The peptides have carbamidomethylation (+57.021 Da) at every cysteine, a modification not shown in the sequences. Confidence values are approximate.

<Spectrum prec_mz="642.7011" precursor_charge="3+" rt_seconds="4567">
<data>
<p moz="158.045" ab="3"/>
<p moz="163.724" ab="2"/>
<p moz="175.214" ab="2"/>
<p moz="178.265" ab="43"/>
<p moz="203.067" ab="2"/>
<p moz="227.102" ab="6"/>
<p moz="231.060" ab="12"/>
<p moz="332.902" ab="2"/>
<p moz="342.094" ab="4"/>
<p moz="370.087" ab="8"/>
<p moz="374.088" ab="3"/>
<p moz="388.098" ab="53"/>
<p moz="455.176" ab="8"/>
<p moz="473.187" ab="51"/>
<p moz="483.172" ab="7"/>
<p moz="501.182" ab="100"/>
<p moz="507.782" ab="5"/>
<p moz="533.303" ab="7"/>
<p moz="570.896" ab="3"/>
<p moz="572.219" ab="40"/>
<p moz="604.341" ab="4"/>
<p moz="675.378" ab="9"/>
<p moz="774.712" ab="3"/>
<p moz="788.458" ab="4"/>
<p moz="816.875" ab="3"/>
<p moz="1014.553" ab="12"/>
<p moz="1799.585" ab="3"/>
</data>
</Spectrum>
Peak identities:
533.303: y(5)+
604.341: y(6)+
675.378: y(7)+
788.458: y(8)+
1014.553: y(10)+
507.782: y(10)++
Best hit: LTTPATLTLPEIAASGLTR (prob. 0.90)
PTMs: none; Monoisotopic mass: 1925.0833 Da; Neutral mass: 1925.081 Da

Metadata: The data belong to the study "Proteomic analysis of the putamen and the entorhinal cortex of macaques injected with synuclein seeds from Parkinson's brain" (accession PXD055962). Sample details: organism: Papio (baboon). The digest was prepared with trypsin. Fragmentation was carried out by HCD, with Orbitrap Fusion Lumos as the instrument.